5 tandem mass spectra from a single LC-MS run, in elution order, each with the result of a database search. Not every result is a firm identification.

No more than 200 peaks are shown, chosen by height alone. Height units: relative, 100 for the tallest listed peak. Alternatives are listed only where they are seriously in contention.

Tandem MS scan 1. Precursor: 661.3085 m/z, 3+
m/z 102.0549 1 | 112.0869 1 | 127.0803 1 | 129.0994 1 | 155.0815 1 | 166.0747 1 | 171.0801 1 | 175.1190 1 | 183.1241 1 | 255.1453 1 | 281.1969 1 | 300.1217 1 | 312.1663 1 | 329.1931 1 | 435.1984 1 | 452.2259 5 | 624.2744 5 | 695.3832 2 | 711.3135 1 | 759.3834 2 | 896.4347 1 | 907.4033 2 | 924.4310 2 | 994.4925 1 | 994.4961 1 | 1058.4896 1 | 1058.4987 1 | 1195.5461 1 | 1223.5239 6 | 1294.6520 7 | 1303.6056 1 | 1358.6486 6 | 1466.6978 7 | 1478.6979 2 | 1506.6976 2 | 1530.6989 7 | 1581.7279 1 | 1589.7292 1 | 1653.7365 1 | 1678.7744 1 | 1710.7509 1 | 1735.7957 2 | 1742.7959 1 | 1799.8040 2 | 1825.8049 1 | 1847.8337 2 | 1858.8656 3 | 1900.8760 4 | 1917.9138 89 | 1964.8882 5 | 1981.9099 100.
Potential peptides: no peptide assigned

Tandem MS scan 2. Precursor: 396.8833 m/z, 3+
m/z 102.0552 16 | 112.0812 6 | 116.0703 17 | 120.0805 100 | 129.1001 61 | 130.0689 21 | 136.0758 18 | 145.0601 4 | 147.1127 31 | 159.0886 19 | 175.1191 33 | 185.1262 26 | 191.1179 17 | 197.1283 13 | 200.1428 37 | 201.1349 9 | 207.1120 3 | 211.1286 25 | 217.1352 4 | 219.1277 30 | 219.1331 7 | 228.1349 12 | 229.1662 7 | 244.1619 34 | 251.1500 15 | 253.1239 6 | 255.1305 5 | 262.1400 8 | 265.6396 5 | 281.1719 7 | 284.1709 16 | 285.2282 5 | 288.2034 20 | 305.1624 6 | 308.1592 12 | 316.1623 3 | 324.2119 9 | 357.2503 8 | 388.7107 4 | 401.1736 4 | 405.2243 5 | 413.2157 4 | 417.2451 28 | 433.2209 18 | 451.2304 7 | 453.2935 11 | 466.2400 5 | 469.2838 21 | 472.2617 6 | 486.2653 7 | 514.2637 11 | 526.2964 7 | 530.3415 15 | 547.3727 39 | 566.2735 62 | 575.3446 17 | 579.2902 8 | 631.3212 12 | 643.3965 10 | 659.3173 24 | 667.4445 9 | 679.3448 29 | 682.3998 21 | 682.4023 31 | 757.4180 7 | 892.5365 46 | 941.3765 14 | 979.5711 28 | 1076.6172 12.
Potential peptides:
1) FREPEIELR (confidence 0.80)
Fragment matches: 120.0805 Imm-F | 175.1191 y1+ | 417.2451 y3+ | 659.3173 b5+ | 288.2034 y2+ | 433.2209 b3+ | 102.0552 Imm-E | 631.3212 a5+ | 451.2304 b7++ | 265.6396 b4++ | 405.2243 a3+

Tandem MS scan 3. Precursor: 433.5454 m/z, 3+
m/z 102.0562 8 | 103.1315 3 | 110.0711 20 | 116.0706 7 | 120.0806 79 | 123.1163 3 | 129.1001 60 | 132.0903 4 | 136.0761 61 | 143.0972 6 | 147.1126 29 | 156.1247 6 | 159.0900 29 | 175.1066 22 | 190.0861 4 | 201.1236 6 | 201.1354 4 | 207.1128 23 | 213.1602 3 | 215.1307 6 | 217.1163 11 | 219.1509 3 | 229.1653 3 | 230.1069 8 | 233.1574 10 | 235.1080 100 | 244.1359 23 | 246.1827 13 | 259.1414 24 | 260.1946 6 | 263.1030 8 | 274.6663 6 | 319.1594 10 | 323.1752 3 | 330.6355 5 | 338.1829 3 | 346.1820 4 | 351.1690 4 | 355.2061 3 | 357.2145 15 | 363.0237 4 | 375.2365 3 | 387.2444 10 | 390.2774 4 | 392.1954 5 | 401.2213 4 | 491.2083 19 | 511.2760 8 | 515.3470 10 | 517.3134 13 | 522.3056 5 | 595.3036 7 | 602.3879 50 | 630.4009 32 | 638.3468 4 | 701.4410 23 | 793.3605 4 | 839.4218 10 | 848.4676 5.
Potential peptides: unassigned

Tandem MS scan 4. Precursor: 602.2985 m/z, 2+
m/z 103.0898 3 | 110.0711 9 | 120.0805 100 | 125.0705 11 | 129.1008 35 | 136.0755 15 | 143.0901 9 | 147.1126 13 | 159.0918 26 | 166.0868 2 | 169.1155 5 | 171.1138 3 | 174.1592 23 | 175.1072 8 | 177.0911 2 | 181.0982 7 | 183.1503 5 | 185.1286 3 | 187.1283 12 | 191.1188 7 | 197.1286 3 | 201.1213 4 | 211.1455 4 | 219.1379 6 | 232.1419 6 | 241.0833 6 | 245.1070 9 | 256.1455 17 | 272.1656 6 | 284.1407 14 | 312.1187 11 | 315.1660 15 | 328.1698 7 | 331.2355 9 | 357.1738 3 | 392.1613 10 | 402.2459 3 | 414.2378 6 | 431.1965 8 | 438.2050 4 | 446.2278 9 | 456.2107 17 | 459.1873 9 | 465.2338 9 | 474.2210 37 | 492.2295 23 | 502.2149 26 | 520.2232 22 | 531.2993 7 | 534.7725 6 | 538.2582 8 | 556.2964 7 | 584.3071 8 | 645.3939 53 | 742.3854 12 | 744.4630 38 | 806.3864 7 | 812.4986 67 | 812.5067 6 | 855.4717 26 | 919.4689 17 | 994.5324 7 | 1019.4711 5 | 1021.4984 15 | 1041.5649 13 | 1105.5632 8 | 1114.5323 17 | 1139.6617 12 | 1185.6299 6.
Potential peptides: none found

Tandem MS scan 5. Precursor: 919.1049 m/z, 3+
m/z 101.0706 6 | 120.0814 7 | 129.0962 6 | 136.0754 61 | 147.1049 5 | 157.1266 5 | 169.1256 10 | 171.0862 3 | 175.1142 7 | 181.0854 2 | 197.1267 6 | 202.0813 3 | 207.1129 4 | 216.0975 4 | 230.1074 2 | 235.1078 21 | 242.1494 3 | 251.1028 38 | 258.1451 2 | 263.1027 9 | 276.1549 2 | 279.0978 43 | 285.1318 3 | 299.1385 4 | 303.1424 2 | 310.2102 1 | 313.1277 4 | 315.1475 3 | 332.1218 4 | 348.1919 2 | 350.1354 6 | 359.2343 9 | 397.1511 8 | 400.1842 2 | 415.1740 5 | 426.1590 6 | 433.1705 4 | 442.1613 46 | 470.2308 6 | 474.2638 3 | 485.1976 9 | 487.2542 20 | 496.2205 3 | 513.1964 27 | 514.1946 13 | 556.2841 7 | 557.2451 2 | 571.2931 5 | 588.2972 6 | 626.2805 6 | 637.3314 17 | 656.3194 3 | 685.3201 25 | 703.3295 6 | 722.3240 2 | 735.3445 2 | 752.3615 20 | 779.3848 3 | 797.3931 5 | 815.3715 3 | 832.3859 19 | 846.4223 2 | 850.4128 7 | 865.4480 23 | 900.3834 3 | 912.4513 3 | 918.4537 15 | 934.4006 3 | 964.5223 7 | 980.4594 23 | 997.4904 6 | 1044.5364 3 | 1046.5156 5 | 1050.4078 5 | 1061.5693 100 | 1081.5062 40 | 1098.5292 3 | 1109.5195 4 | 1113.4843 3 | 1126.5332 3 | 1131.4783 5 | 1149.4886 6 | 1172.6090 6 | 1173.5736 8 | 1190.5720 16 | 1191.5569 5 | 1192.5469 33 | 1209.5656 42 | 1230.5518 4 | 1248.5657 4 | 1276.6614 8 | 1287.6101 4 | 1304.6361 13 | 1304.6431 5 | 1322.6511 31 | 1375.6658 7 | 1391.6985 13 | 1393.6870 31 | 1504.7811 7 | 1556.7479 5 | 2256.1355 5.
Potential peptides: no peptide assigned

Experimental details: Digestion protease: trypsin.